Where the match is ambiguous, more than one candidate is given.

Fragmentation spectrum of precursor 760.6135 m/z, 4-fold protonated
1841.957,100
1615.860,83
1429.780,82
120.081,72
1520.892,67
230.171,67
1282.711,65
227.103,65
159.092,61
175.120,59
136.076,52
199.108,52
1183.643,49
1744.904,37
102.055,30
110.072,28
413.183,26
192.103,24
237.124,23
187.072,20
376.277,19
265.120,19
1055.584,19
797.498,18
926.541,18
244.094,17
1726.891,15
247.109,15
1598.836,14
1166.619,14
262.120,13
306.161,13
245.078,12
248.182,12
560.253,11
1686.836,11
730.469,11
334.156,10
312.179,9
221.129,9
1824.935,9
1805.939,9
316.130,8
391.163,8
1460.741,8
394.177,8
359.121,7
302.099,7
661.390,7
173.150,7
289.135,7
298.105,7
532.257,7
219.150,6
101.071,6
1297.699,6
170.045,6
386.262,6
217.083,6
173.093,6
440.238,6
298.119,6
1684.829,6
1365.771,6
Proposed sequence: YTFNEDEGELPEWFVQEEK[TMT6plex]QHR, near certain
Chemical formula: C134[13C]4H196N33[15N]O44
Share of listed intensity explained: 84%
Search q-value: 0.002
Organism: Homo sapiens
Measured neutral mass: 3038.425 Da
Peak labels:
1841.957,100 (y12)
1615.860,83 (y10)
1429.780,82 (y9)
120.081,72 (imm. F)
1520.892,67 (?)
230.171,67 (whole tag)
1282.711,65 (y8)
227.103,65 (internal PE)
159.092,61 (imm. W)
175.120,59 (y1)
136.076,52 (imm. Y)
199.108,52 (internal PE-28)
1183.643,49 (y7)
1744.904,37 (y11)
102.055,30 (imm. E)
110.072,28 (imm. H)
413.183,26 (internal PEW)
192.103,24 (?)
237.124,23 (a2)
187.072,20 (internal EG)
376.277,19 (?)
265.120,19 (b2)
1055.584,19 (y6)
797.498,18 (y4)
926.541,18 (y5)
244.094,17 (internal NE)
1726.891,15 (y11-18)
247.109,15 (b2-18)
1598.836,14 (y10-17)
1166.619,14 (y7-17)
262.120,13 (internal FN)
306.161,13 (internal WF-28)
245.078,12 (internal ED)
248.182,12 (?)
560.253,11 (internal PEWF)
1686.836,11 (?)
730.469,11 (?)
334.156,10 (internal WF)
312.179,9 (y2)
221.129,9 (?)
1824.935,9 (y12-17)
1805.939,9 (?)
316.130,8 (internal EW)
391.163,8 (internal FNE)
1460.741,8 (?)
394.177,8 (b3-18)
359.121,7 (internal NED)
302.099,7 (internal DEG)
661.390,7 (?)
173.150,7 (?)
289.135,7 (?)
298.105,7 (?)
532.257,7 (?)
219.150,6 (?)
101.071,6 (imm. Q)
1297.699,6 (?)
170.045,6 (?)
386.262,6 (?)
217.083,6 (internal ED-28)
173.093,6 (?)
440.238,6 (y3)
298.119,6 (internal EW-18)
1684.829,6 (?)
1365.771,6 (?)

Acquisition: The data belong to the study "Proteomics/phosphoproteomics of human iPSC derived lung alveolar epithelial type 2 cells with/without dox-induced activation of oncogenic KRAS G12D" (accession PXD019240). The sample was taken from Homo sapiens. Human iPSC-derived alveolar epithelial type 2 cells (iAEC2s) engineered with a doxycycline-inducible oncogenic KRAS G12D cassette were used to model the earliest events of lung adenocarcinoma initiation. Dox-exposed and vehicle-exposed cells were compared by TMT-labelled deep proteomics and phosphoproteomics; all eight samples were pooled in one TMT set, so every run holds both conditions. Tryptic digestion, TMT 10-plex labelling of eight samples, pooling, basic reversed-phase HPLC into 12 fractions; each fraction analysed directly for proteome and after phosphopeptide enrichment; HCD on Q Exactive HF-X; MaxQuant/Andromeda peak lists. Sample details: strain: iPSC line with NKX2-1 GFP and SFTPC tdTomato reporters; material: iPSC-derived alveolar epithelial type 2 cells; genotype: doxycycline-inducible KRAS G12D in AAVS1; extract: whole proteome; tmt mix: doxycycline vs vehicle. Protein digestion was performed with trypsin. The experiment used Q Exactive HF-X as its mass spectrometer. Fragment peaks have been charge-reduced to 1+ wherever their charge could be determined.